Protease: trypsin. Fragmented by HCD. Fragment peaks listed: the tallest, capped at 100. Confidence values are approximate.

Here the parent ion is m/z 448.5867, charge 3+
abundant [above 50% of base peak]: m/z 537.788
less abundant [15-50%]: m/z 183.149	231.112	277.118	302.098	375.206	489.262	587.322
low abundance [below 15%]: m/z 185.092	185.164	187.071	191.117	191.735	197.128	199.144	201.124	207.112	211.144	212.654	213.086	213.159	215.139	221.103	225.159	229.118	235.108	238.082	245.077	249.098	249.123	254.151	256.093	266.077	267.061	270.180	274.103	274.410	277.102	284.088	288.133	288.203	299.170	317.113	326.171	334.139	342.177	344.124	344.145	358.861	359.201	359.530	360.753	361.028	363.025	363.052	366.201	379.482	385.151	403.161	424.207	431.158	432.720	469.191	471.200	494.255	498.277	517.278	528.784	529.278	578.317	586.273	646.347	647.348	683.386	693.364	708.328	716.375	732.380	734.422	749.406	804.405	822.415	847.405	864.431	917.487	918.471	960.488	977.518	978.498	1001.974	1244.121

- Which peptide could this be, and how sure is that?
  AVVPLDSFRPSR, probability 99%

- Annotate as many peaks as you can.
  - 183.149: int. PL-CO
- 185.092: int. PS
- 197.128: int. VP
- 199.144: int. VV
- 201.124: int. LD-CO
- 207.112: int. SF-CO
- 211.144: int. PL
- 229.118: int. LD
- 235.108: int. SF
- 270.180: b3+
- 326.171: int. PLD
- 342.177: y3-NH3+
- 358.861: y9+++
- 359.201: y3+
- 366.201: y6-H2O++
- 375.206: y6++
- 424.207: y7-NH3++
- 432.720: y7++
- 489.262: y8++
- 498.277: y4-NH3+
- 528.784: y9-H2O++
- 529.278: y9-NH3++
- 537.788: y9++
- 578.317: y10-H2O++
- 587.322: y10++
- 716.375: int. PLDSFR
- 732.380: y6-NH3+
- 749.406: y6+
- 847.405: y7-NH3+
- 864.431: y7+
- 960.488: y8-NH3+
- 977.518: y8+